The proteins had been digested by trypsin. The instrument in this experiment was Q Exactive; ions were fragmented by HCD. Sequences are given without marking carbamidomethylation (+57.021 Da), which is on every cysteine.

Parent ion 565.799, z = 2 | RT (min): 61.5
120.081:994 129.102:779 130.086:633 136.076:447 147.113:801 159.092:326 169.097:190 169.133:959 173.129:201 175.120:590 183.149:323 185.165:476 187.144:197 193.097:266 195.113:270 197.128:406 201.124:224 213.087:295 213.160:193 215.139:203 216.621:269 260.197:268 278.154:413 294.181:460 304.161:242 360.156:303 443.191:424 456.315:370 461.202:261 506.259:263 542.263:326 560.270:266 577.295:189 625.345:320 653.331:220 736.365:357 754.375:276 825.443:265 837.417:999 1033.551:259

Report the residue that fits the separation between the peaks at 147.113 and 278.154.
The gap equals 131.041 and corresponds to methionine (M), which has a residue mass of 131.040.

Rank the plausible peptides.
PPVPDFTVMK (99%)

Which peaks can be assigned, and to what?
120.081 = Imm-F, 129.102 = y(1)-H2O, 130.086 = y(1)-NH3, 147.113 = y(1), 169.133 = internal PV-CO, 173.129 = internal TV-CO, 195.113 = b(2), 197.128 = internal PV, 201.124 = internal TV, 213.087 = internal PD, 278.154 = y(2), 294.181 = b(3), 360.156 = internal PDF, 461.202 = internal PDFT, 506.259 = b(5), 560.270 = internal PDFTV, 625.345 = y(5), 653.331 = b(6), 736.365 = b(7)-H2O, 754.375 = b(7), 837.417 = y(7)

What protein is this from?
Mannose-6-phosphate isomerase (Mpi, Q924M7), residues 340 to 349.

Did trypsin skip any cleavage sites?
No missed cleavages.

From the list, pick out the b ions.
b2, b3, b5, b6 and b7.